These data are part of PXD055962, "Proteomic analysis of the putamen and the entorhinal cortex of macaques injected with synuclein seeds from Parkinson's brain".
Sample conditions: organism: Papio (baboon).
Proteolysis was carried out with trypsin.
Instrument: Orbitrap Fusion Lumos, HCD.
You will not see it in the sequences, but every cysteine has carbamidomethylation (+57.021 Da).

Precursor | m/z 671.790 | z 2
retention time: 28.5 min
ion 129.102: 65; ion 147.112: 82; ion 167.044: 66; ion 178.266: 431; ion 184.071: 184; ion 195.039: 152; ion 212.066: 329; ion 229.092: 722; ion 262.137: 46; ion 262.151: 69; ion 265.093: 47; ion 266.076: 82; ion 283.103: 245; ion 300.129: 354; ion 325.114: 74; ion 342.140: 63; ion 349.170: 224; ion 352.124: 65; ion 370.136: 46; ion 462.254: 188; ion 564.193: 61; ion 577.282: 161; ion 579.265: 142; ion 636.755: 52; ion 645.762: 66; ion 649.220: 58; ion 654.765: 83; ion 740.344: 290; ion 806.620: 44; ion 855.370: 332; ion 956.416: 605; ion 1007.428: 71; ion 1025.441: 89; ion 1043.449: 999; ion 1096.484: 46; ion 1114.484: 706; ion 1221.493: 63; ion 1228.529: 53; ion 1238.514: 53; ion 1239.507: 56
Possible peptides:
* NNASTDYDLSDK, 99%
Molecular formula: C54H83N15O25
Calculated monoisotopic mass: 1341.5685 Da
Backbone bonds with an ion: 11 of 11
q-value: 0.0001
Residues whose order the peaks leave open: none
Fragment ions: y1-H2O (129.102), y1 (147.112), b2-NH3 (212.066), b2 (229.092), y2 (262.137), b3-NH3 (283.103), b3 (300.129), y3 (349.170), b4-NH3 (370.136), y4 (462.254), y5 (577.282), y6 (740.344), y7 (855.370), y8 (956.416), y9-H2O (1025.441), y9 (1043.449), y10-H2O (1096.484), y10 (1114.484), y11 (1228.529)